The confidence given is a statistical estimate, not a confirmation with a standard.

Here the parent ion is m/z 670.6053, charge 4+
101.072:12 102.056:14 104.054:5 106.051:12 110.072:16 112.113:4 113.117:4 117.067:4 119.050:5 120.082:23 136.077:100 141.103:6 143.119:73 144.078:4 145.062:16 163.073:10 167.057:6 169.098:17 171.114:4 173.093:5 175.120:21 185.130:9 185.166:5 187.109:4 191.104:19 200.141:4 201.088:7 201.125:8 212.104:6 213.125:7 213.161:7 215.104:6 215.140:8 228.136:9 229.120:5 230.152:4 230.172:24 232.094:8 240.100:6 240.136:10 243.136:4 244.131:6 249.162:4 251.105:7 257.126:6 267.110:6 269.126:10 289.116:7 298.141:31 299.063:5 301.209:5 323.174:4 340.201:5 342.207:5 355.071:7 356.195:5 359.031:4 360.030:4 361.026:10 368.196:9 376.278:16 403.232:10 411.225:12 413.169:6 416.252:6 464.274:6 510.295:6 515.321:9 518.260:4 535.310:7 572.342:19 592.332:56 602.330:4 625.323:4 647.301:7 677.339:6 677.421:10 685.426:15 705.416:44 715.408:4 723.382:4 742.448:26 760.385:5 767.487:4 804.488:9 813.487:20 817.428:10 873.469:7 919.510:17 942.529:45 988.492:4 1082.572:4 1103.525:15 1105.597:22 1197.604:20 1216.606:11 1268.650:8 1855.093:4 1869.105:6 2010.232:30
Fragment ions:
* 106.051 = y1
* 163.073 = y2
* 416.252 = b1
* 515.321 = b2
* 572.342 = b3
* 685.426 = b4
* 742.448 = b5
* 813.487 = b6
* 942.529 = b7
* 1105.597 = b8
* 1268.650 = b9
* 145.062 = y2-H2O
* 232.094 = y3-H2O
* 289.116 = y4-H2O
* 228.136 = int. GIG
* 244.131 = int. VGS
* 269.126 = int. PNG
* 356.195 = int. VQQ
* 368.196 = int. PNGV
* 101.072 = Imm-Q
* 102.056 = Imm-E
* 136.077 = Imm-Y
* 230.172 = whole tag
Best hit: [+229.1629]-WVGIGAEYYLVAPNGVVQQVGSGS, probable, 90%
Modified residues: a TMT 6/10/11-plex tag on the N-terminus
Theoretical neutral mass: 2678.3907 Da
Error: +0.5 ppm
Matched intensity: 35%
Bond coverage: 11 of 23
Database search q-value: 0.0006
Neutral mass: 2678.392 Da
Order taken from the database: L10-S22

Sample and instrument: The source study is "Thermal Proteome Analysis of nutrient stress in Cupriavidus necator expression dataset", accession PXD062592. Derived from Cupriavidus necator H16. Recorded for this sample: strain: H16; material: cells. Proteins were proteolysed with trypsin. Instrument: Q Exactive. Charge deconvolution was applied to those fragments whose charge was readable.